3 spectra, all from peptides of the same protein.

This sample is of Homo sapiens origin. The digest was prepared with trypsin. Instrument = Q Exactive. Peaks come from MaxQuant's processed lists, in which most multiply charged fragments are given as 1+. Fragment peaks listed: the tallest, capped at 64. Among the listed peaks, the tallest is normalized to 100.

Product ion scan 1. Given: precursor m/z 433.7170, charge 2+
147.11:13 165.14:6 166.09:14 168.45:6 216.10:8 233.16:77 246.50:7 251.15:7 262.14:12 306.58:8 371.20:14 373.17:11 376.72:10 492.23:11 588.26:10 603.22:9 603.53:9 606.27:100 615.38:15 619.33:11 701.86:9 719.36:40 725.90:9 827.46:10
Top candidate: FLNTEDK (prob. 0.99)
Assignments:
147.11 13 y1
165.14 6 n/a
166.09 14 n/a
168.45 6 n/a
216.10 8 int NT
233.16 77 a2
246.50 7 n/a
251.15 7 n/a
262.14 12 y2
306.58 8 n/a
371.20 14 n/a
373.17 11 y3-H2O
376.72 10 n/a
492.23 11 y4
588.26 10 b5-NH3
603.22 9 n/a
603.53 9 n/a
606.27 100 y5
615.38 15 n/a
619.33 11 n/a
701.86 9 n/a
719.36 40 y6
725.90 9 n/a
827.46 10 n/a

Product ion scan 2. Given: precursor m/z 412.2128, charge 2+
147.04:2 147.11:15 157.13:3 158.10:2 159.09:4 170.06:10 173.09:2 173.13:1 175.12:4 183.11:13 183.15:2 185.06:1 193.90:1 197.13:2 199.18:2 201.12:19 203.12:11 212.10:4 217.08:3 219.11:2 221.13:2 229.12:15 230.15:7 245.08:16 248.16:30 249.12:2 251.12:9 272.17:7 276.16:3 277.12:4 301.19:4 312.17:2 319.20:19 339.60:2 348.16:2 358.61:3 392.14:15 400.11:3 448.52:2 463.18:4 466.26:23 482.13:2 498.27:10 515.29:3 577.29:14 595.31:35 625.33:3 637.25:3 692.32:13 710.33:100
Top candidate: LDEFATK (prob. 0.99)
Assignments:
147.04 2 n/a
147.11 15 y1
157.13 3 n/a
158.10 2 n/a
159.09 4 n/a
170.06 10 n/a
173.09 2 int AT
173.13 1 n/a
175.12 4 n/a
183.11 13 n/a
183.15 2 n/a
185.06 1 n/a
193.90 1 n/a
197.13 2 n/a
199.18 2 n/a
201.12 19 a2
203.12 11 n/a
212.10 4 n/a
217.08 3 int DE-CO
219.11 2 int FA
221.13 2 n/a
229.12 15 b2
230.15 7 y2-H2O
245.08 16 int DE
248.16 30 y2
249.12 2 int EF-CO
251.12 9 n/a
272.17 7 n/a
276.16 3 n/a
277.12 4 int EF
301.19 4 y3-H2O
312.17 2 n/a
319.20 19 y3
339.60 2 n/a
348.16 2 n/a
358.61 3 n/a
392.14 15 int DEF
400.11 3 n/a
448.52 2 n/a
463.18 4 int DEFA
466.26 23 y4
482.13 2 n/a
498.27 10 n/a
515.29 3 n/a
577.29 14 y5-H2O
595.31 35 y5
625.33 3 n/a
637.25 3 n/a
692.32 13 y6-H2O
710.33 100 y6

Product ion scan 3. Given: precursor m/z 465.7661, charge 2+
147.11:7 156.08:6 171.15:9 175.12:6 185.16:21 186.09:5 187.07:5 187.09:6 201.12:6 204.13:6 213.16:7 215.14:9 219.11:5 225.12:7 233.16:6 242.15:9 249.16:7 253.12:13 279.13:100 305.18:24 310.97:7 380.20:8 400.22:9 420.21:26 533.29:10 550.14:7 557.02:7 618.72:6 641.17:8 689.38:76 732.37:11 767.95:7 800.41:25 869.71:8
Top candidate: IQGVLDTGK (prob. 0.99)
Assignments:
147.11 7 y1
156.08 6 n/a
171.15 9 n/a
175.12 6 n/a
185.16 21 int VL-CO
186.09 5 int QG
187.07 5 n/a
187.09 6 n/a
201.12 6 n/a
204.13 6 y2
213.16 7 int VL
215.14 9 n/a
219.11 5 n/a
225.12 7 b2-NH3
233.16 6 n/a
242.15 9 b2
249.16 7 n/a
253.12 13 n/a
279.13 100 n/a
305.18 24 y3
310.97 7 n/a
380.20 8 n/a
400.22 9 y8-H2O²⁺
420.21 26 y4
533.29 10 y5
550.14 7 n/a
557.02 7 n/a
618.72 6 n/a
641.17 8 n/a
689.38 76 y7
732.37 11 n/a
767.95 7 n/a
800.41 25 y8-NH3
869.71 8 n/a

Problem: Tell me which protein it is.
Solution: Spectrin alpha chain, non-erythrocytic 1 (SPTAN1, Q13813).